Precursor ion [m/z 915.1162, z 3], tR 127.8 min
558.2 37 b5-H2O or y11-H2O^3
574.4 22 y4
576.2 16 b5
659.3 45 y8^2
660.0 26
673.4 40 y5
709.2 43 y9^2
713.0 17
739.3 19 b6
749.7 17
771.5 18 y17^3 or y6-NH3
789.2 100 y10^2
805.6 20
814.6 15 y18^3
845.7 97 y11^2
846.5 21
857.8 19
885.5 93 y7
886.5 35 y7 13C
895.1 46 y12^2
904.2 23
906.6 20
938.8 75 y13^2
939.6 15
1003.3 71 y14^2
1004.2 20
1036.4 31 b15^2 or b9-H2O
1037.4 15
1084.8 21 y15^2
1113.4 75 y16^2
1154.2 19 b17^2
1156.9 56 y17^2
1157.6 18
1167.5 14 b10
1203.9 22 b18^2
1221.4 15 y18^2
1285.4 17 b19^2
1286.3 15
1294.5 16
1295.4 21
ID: (ac)-MEESGYESVLC(cam)VK(tmtpro)PDVHVYR, confident, 99%
Elemental formula: C114[13C]7H188N28[15N]2O38S2; Monoisotopic mass: 2742.3318 Da; Intensity explained: 79%; Cleavages seen: 17 of 19; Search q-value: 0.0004; Source protein: Adaptin ear-binding coat-associated protein 2 (NECAP2, Q9NVZ3); Protein positions: 1-20; Organism: Homo sapiens; Precursor neutral mass: 2742.327 Da; Order not shown by the fragments: M1-E2, P14-D15

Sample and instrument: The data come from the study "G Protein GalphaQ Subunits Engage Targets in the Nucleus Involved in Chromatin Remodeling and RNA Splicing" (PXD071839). Sample from Homo sapiens. Sample details: strain: HEK293A; material: cells; extract: streptavidin pulldown of biotinylated proteins; multiplexed conditions: Galphaq(Q209L)-TurboID, Galphaq(wild type)-TurboID, TurboID-CaaX control. Enzyme used for proteolysis: trypsin. Data were collected with CID fragmentation on Orbitrap Fusion. Low-resolution MS/MS; allow 0.5 m/z on fragment masses.